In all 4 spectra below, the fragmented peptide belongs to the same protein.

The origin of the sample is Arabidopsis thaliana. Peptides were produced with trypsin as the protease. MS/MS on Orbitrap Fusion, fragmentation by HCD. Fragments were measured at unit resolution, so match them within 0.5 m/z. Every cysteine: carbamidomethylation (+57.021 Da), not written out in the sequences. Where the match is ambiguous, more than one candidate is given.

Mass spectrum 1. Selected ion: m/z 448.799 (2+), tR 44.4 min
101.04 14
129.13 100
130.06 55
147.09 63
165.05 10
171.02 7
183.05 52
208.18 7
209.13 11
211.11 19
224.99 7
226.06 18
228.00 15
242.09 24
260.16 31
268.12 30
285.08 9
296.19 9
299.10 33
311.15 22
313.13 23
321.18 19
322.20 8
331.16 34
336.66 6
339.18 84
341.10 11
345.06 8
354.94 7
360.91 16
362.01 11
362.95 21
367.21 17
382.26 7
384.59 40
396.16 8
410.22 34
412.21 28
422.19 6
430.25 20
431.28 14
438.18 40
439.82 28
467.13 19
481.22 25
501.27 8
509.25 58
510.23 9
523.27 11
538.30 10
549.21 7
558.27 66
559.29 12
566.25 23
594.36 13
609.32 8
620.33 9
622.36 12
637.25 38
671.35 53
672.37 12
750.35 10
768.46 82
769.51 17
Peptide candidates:
* KPLGAVALK, confident, 99%
Identified fragments: 101.04 -> a1 | 129.13 -> y1-H2O | 147.09 -> y1 | 208.18 -> b2-H2O | 209.13 -> b2-NH3 | 226.06 -> b2 | 242.09 -> y2-H2O | 260.16 -> y2 | 311.15 -> a3 | 313.13 -> y3-H2O | 321.18 -> b3-H2O | 331.16 -> y3 | 336.66 -> y7(2+) | 339.18 -> b3 | 384.59 -> y8(2+) | 396.16 -> b4 | 430.25 -> y4 | 439.82 -> precursor-H2O(2+) | 467.13 -> b5 | 501.27 -> y5 | 538.30 -> a6 | 549.21 -> b6-NH3 | 558.27 -> y6 | 559.29 -> y6+i | 566.25 -> b6 | 609.32 -> a7 | 620.33 -> b7-NH3 | 637.25 -> b7 | 671.35 -> y7 | 672.37 -> y7+i | 750.35 -> b8 | 768.46 -> y8 | 769.51 -> y8+i

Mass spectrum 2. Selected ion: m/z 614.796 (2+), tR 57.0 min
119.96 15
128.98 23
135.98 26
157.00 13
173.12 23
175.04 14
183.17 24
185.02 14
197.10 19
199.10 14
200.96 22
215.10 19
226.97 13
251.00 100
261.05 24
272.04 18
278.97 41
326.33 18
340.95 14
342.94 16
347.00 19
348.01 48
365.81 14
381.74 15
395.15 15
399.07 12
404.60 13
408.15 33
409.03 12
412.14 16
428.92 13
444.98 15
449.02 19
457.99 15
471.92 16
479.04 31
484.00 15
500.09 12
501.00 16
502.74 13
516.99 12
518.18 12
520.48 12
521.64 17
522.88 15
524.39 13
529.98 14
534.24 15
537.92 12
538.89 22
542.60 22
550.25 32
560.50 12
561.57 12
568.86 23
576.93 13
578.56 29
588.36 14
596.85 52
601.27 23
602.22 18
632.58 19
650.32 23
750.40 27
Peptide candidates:
* DYSIAEAAFNK, confident, 99%
Identified fragments: 119.96 -> immonium F | 135.98 -> immonium Y | 251.00 -> a2 | 261.05 -> y2 or b2-H2O | 278.97 -> b2 | 348.01 -> b3-H2O | 408.15 -> y3 | 409.03 -> y3+i | 479.04 -> b4 or y4 | 550.25 -> y5 | 750.40 -> y7 or b7

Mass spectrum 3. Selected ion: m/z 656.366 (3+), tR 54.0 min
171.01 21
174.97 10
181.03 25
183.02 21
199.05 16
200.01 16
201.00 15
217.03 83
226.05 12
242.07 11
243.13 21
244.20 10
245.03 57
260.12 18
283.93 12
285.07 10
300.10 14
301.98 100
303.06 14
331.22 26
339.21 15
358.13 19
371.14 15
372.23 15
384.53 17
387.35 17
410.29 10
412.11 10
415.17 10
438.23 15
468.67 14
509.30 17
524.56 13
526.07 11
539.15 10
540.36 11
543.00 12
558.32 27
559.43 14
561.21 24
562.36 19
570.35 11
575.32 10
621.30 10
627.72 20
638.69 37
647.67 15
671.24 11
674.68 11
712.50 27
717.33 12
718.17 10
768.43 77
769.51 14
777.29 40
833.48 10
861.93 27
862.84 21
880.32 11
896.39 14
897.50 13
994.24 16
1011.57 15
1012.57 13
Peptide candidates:
* DEGLEAVNKDKPLGAVALK, confident, 99%
Identified fragments: 217.03 -> a2 | 243.13 -> y2-NH3 | 245.03 -> b2 | 260.12 -> y2 | 301.98 -> b3 | 331.22 -> y3 | 415.17 -> b4 | 558.32 -> y6 | 570.35 -> y11(2+) | 712.50 -> y14(2+) | 768.43 -> y8 | 777.29 -> y15(2+) | 833.48 -> y16(2+) | 861.93 -> y17(2+) | 1011.57 -> y10

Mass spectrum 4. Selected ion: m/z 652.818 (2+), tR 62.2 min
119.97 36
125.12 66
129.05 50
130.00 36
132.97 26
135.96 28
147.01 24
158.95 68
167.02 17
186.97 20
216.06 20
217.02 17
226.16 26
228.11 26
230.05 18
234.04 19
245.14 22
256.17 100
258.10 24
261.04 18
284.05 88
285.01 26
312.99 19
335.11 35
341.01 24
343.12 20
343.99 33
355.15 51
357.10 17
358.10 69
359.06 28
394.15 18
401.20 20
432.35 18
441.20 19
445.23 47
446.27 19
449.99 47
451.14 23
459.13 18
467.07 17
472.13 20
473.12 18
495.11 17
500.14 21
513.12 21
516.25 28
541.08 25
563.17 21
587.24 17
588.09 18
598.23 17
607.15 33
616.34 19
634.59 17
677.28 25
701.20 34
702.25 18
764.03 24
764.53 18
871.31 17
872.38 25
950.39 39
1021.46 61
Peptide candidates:
* PWAWSNIDTSK, confident, 99%
Identified fragments: 129.05 -> y1-H2O | 147.01 -> y1 | 158.95 -> immonium W | 216.06 -> y2-H2O | 234.04 -> y2 | 256.17 -> a2 | 284.05 -> b2 | 335.11 -> y3 | 355.15 -> b3 | 449.99 -> y4 | 513.12 -> a4 | 541.08 -> b4 | 563.17 -> y5 | 677.28 -> y6 | 950.39 -> y8 | 1021.46 -> y9

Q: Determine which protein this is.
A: Maltose/maltodextrin-binding periplasmic protein (malE, P0AEX9, Escherichia coli).

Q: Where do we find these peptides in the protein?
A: DYSIAEAAFNK (235-245), PWAWSNIDTSK (255-265), DEGLEAVNKDKPLGAVALK (313-331), KPLGAVALK (323-331).

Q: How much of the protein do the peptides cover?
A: Out of 396 residues, 41; that is 10%.